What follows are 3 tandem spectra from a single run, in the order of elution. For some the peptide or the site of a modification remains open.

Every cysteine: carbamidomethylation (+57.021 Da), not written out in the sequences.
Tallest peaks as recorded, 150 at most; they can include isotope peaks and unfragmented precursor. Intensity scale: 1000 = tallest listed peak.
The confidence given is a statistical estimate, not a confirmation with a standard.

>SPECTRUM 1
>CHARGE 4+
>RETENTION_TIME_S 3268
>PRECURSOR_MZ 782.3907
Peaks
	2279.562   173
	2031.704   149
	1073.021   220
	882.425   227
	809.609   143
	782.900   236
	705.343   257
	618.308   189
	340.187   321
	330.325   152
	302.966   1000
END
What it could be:
- QLPLEPESPSGQVGPRPAPPQEESPSSEAK with an M+1 precursor - 55%
Peak labels:
* 340.187 = int PLE
* 705.343 = y7
* 882.425 = y17 2+
* 618.308 = y6

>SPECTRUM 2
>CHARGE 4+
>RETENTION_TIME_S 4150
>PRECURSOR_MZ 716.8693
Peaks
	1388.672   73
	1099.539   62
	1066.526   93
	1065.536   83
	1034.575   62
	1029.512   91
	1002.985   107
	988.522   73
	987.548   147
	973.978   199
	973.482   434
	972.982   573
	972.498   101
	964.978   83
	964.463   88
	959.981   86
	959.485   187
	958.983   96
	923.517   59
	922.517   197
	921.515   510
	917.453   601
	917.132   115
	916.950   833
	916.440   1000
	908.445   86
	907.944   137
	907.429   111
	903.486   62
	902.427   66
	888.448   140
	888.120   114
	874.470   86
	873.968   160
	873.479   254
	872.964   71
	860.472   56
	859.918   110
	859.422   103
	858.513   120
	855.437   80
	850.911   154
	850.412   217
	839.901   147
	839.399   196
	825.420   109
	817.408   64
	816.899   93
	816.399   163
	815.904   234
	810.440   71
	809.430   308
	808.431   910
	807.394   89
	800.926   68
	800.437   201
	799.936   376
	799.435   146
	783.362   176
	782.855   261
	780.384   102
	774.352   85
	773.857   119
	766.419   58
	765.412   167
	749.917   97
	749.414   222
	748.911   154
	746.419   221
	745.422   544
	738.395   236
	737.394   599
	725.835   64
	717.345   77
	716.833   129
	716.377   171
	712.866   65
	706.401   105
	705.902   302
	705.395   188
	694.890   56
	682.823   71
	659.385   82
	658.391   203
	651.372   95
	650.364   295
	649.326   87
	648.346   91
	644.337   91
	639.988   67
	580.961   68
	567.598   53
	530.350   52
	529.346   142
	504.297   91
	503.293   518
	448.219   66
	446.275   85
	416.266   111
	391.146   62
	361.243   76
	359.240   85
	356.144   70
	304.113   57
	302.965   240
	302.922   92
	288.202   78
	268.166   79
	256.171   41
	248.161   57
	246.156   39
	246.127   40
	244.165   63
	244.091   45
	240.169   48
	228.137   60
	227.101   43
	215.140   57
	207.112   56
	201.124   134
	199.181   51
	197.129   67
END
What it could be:
- ISTSDILSEKKLGEDEEELSELQLR with an M+3 precursor - 90%
Modifications: none; Matched intensity: 12%; Bonds covered: 10 of 24; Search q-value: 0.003; From protein: Zinc finger C3H1 domain-containing protein (ZFC3H1, O60293); Order not shown by the fragments: I1-S2, T3-L7, S8-L12, G13-E17, L24-R25
Peak labels:
* 745.422 = y6
* 746.419 = y6 isotope
* 658.391 = y5
* 800.437 = b8-H2O isotope
* 987.548 = y8
* 799.435 = b8-H2O
* 529.346 = y4
* 201.124 = b2
* 858.513 = y7
* 773.857 = y13 2+
* 416.266 = y3
* 1066.526 = y18 2+
* 774.352 = y13 2+ isotope
* 288.202 = y2
* 530.350 = y4 isotope

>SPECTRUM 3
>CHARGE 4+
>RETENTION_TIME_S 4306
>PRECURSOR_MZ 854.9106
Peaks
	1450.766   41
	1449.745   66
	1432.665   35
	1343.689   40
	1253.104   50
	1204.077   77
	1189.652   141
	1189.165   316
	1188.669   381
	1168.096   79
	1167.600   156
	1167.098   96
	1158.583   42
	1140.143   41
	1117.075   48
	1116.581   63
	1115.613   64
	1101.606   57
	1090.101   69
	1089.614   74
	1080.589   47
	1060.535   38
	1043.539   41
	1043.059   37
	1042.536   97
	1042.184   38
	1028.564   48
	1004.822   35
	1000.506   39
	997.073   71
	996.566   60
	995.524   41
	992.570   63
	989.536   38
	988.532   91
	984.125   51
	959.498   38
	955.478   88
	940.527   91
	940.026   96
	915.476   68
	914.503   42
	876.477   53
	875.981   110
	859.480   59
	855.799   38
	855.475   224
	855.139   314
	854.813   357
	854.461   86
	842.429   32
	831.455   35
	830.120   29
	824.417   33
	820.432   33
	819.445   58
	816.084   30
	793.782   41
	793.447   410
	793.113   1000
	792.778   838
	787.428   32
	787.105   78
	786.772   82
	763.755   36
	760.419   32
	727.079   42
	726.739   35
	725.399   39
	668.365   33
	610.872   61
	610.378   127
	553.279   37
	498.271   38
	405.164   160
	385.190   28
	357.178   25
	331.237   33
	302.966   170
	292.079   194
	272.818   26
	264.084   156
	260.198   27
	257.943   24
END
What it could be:
- CMLFSSALVSSHSDNESLGGFSIEDVQKEIK with an M+2 precursor - 80%
- CMLFSSALVSSHSDN(deam)ESLGGFSIEDVQKEIK with an M+1 precursor - 10%
Either deamidation, or the instrument picked a heavier isotope.
From protein: PHD finger protein 6 (PHF6, Q8IWS0)
Peak labels for the first candidate:
* 1188.669 = y10
* 292.079 = b2
* 405.164 = b3
* 264.084 = a2
* 988.532 = y8
* 1449.745 = y13
* 859.480 = y7
* 1101.606 = y9
* 1253.104 = y23 2+
* 989.536 = y8 isotope
* 668.365 = y11 2+
* 260.198 = y2

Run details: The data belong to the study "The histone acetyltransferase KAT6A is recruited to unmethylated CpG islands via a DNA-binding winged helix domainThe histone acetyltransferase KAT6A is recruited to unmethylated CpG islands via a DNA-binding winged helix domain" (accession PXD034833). Species of origin: Homo sapiens. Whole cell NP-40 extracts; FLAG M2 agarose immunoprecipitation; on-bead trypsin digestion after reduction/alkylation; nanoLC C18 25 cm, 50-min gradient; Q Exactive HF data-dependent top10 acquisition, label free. Sample details: strain: HEK293; material: cells; extract: FLAG immunoprecipitation. Digested with trypsin. Instrument: Q Exactive HF, HCD.